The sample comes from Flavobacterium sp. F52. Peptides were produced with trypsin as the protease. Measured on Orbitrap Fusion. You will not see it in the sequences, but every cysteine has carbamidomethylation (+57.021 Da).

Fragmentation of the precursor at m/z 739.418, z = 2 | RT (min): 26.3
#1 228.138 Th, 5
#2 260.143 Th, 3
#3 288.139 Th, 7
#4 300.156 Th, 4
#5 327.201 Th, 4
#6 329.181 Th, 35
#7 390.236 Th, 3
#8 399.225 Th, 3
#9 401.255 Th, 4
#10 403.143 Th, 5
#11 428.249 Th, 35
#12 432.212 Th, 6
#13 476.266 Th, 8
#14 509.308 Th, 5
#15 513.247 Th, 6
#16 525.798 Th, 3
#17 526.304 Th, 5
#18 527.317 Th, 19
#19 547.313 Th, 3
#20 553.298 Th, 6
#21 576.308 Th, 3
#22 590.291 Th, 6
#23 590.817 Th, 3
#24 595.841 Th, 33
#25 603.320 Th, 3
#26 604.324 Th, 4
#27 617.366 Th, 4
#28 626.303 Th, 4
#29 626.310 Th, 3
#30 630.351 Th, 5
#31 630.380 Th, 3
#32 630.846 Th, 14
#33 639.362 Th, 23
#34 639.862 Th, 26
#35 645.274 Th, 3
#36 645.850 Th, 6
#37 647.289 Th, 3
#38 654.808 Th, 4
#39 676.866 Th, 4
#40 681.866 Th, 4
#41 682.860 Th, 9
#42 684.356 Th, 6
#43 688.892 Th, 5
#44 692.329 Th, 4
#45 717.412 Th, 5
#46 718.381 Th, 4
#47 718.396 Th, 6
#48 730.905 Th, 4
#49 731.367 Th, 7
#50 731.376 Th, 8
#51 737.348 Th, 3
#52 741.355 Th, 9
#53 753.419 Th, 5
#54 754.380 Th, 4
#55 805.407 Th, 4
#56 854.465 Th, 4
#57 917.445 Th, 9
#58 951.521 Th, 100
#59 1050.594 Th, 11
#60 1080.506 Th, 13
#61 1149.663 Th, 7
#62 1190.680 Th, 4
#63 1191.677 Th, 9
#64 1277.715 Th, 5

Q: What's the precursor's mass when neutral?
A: (m/z − 1.00728) × 2 = 1476.821 Da.

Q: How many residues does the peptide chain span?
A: 13 residues.

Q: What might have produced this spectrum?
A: TVQVVPHITNEIK
Conf.: confident
Other candidates: none close

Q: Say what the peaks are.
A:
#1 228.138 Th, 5 ?
#2 260.143 Th, 3 ?
#3 288.139 Th, 7 ?
#4 300.156 Th, 4 ?
#5 327.201 Th, 4 int(VQV)
#6 329.181 Th, 35 b3
#7 390.236 Th, 3 ?
#8 399.225 Th, 3 ?
#9 401.255 Th, 4 ?
#10 403.143 Th, 5 ?
#11 428.249 Th, 35 b4
#12 432.212 Th, 6 ?
#13 476.266 Th, 8 y8^2
#14 509.308 Th, 5 b5-H2O
#15 513.247 Th, 6 ?
#16 525.798 Th, 3 y9^2
#17 526.304 Th, 5 ?
#18 527.317 Th, 19 b5
#19 547.313 Th, 3 ?
#20 553.298 Th, 6 ?
#21 576.308 Th, 3 ?
#22 590.291 Th, 6 ?
#23 590.817 Th, 3 ?
#24 595.841 Th, 33 ?
#25 603.320 Th, 3 ?
#26 604.324 Th, 4 y5
#27 617.366 Th, 4 ?
#28 626.303 Th, 4 ?
#29 626.310 Th, 3 ?
#30 630.351 Th, 5 y11-H2O^2
#31 630.380 Th, 3 ?
#32 630.846 Th, 14 y11-NH3^2
#33 639.362 Th, 23 y11^2
#34 639.862 Th, 26 y11^2+i
#35 645.274 Th, 3 ?
#36 645.850 Th, 6 ?
#37 647.289 Th, 3 ?
#38 654.808 Th, 4 ?
#39 676.866 Th, 4 ?
#40 681.866 Th, 4 ?
#41 682.860 Th, 9 ?
#42 684.356 Th, 6 ?
#43 688.892 Th, 5 y12^2
#44 692.329 Th, 4 int(PHITNE)
#45 717.412 Th, 5 y6
#46 718.381 Th, 4 ?
#47 718.396 Th, 6 ?
#48 730.905 Th, 4 p-NH3^2
#49 731.367 Th, 7 ?
#50 731.376 Th, 8 ?
#51 737.348 Th, 3 ?
#52 741.355 Th, 9 ?
#53 753.419 Th, 5 ?
#54 754.380 Th, 4 ?
#55 805.407 Th, 4 ?
#56 854.465 Th, 4 y7
#57 917.445 Th, 9 ?
#58 951.521 Th, 100 y8
#59 1050.594 Th, 11 y9
#60 1080.506 Th, 13 ?
#61 1149.663 Th, 7 y10
#62 1190.680 Th, 4 ?
#63 1191.677 Th, 9 ?
#64 1277.715 Th, 5 y11

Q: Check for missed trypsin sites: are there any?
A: None were missed.

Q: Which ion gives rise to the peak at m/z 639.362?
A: At m/z 639.362 the ion is y11^2, which denotes the last 11 residues (QVVPHITNEIK), charge 2+.

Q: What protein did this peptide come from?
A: CTP synthase (pyrG, A0AA94EZF6, Flavobacterium columnare), residues 113 to 125 (shared; other genes: 1).